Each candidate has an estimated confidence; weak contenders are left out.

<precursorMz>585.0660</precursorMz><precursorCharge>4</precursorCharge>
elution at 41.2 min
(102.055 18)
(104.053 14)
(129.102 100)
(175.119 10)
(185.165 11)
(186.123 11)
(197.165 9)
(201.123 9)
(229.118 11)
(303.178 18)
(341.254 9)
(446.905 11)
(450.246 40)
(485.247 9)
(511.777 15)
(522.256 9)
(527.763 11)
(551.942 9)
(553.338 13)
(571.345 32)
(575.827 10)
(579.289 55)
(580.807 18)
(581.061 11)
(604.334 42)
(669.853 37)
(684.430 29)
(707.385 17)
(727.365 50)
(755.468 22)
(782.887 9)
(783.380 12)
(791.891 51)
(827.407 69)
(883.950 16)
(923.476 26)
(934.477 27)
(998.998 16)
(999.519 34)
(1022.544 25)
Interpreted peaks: 175.12 (y1 +R); 303.18 (y3 +GA); 450.25 (y4 +F); 579.29 (y5 +E); 707.39 (y6 +K); 923.48 (y8 +CL); 1022.54 (y9 +V); 511.78 (y9++); 575.83 (y10++ +K); 604.33 (y11++ +G); 669.85 (y12++ +M); 446.91 (y12+++); 727.37 (y13++ +D); 485.25 (y13+++); 791.89 (y14++ +E); 827.41 (y15++ +A); 551.94 (y15+++); 883.95 (y16++ +L); 934.48 (y17++ +T); 999.00 (y18++ +E); 341.25 (b3 +KLV); 571.35 (b5 +ET); 684.43 (b6 +L); 755.47 (b7 +A); 782.89 (y14-H2O++); 783.38 (y14-NH3++); 553.34 (b5-H2O); 580.81 (p-NH3++++); 186.12 (internal-GK); 201.12 (internal-VE-CO); 229.12 (internal-VE); 102.06 (imm(E)); 104.05 (imm(M)); 581.06 (p-NH3++++ 13C)
Match: KLVETLAEDMGKVCLKEFGAR (very strong)
Modifications: none
Formula: C102H173N27O31S2
Mass error: +5.0 ppm
Bonds covered: 16 of 20
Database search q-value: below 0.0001
Protein: phosphoglycolate phosphatase (Amuc_1462, B2UL11)
Residues: 283-303
Protein's organism: Akkermansia muciniphila
Neutral mass: 2336.235 Da

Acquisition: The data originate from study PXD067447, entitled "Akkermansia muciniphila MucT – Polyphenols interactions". The material is from Akkermansia muciniphila ATCC BAA-835. Experimental condition: strain: MucT (ATCC BAA-835); material: cells; medium: basal medium; treatment: vehicle control; time: 21 h. Protease: trypsin. The measurements used Orbitrap Exploris 480 as the mass spectrometer and HCD for fragmentation.